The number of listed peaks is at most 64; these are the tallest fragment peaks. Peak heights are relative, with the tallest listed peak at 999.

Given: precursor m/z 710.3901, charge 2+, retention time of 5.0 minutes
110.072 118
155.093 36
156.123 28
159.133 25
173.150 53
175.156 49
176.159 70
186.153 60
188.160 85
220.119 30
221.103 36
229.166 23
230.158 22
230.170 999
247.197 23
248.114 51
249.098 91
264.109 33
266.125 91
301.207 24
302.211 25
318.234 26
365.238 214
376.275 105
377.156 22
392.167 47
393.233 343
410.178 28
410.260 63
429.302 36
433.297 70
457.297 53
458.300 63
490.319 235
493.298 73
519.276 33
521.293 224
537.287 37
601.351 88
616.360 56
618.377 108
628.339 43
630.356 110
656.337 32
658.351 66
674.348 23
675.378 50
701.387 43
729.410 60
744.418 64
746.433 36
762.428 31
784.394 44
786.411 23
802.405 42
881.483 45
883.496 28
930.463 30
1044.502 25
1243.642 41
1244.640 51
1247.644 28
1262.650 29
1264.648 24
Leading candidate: [+229.1629]-YQH[+15.9949]QQGGK[+229.1629]
Assignment confidence: 0.70
Other contenders: n/a
Neutral mass: 1418.766 Da
Peak annotations: 376.275 (y_1), 433.297 (y_2), 490.319 (y_3), 618.377 (y_4), 746.433 (y_5), 393.233 (b_1), 521.293 (b_2), 674.348 (b_3), 802.405 (b_4), 930.463 (b_5), 1044.502 (b_7), 601.351 (y_4-NH3), 729.410 (y_5-NH3), 656.337 (b_3-H2O), 784.394 (b_4-H2O), 365.238 (a_1), 493.298 (a_2), 701.387 (p-H2O(2+)), 410.178 (internal QH[+15.9949]Q), 110.072 (imm H), 230.170 (intact tag)

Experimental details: The sample was sourced from Lathyrus oleraceus subsp. oleraceus. Recorded for this sample: material: seed protein isolate. Digestion: trypsin. MS/MS on Q Exactive, fragmentation by HCD.